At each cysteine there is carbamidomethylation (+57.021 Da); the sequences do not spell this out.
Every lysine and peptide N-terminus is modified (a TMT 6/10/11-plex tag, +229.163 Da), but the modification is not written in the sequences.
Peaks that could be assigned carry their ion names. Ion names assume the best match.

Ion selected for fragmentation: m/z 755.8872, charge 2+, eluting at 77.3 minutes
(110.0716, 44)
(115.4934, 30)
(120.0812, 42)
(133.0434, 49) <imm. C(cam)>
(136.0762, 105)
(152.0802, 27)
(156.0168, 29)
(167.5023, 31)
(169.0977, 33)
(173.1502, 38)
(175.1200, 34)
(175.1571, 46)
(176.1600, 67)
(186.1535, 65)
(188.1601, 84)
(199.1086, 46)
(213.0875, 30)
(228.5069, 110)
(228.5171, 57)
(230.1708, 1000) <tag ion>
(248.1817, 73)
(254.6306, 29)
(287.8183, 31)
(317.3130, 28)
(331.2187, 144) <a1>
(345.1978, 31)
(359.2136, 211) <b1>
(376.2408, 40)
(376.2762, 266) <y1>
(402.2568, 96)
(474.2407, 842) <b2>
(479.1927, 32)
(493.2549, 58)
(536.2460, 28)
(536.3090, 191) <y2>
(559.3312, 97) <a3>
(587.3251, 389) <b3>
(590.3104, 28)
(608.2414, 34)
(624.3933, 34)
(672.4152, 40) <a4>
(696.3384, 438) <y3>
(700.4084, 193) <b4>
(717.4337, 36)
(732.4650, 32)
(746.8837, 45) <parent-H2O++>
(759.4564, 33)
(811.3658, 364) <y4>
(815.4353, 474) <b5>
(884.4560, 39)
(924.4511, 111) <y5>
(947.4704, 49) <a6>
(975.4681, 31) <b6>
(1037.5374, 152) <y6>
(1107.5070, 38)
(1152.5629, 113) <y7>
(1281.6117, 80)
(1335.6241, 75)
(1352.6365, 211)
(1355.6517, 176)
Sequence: EDLIDCCK
Confidence in the match: 0.99
Next best: nothing close
Modified residues: only the fixed ones; Elemental formula: C57[13C]8H109N13[15N]2O21S2; Calculated monoisotopic mass: 1509.7573 Da; Intensity explained: 70%; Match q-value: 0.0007; Protein match: Amidophosphoribosyltransferase (ADE4, P04046); Residues: 447-454

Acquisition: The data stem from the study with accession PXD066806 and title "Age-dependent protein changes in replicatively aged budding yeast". Organism: Saccharomyces cerevisiae. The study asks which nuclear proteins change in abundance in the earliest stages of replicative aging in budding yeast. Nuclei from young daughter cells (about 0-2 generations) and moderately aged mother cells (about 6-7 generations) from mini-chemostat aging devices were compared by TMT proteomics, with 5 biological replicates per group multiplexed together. Experimental condition: strain: BY4743 (diploid); material: isolated nuclei. The enzyme used for digestion was trypsin. Instrument for these spectra: Q Exactive.